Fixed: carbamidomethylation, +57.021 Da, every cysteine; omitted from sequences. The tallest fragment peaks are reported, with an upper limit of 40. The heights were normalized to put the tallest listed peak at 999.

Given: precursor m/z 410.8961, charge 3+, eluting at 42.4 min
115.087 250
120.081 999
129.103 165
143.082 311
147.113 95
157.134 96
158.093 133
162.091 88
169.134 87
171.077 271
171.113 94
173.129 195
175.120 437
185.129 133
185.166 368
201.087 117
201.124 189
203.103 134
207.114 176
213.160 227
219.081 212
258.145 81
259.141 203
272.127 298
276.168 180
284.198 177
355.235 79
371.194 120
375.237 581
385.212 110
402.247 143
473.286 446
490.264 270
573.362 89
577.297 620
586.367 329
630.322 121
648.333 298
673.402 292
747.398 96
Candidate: LVAAEVASDVTR (almost certain)
PTMs: none | Formula: C52H91N15O19 | Theoretical neutral mass: 1229.6616 Da | Mass error: +4.0 ppm | Matched intensity: 58% | Bond coverage: 10 of 11 | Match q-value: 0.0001 | Protein match: Cyclohex-1-ene-1-carbonyl-CoA dehydrogenase (HMPREF9195_00088, A0AA87THK4) | Measured neutral mass: 1229.666 Da
Fragment assignments: internal-AA-CO 115.087; internal-AA 143.082; y1-NH3 158.093; internal-VA 171.113; internal-VT-CO 173.129; y1 175.120; a2 185.166; internal-AE 201.087; internal-VT 201.124; b2 213.160; internal-VAS 258.145; y2-NH3 259.141; internal-AAE 272.127; y2 276.168; b3 284.198; b4 355.235; internal-VAAE 371.194; y3 375.237; y4 490.264; y5 577.297; y6-H2O 630.322; y6 648.333; y7 747.398

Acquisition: Sample conditions: organism: Treponema sp. T19; material: cell pellet. Proteolysis was carried out with trypsin. Data acquired on Q Exactive.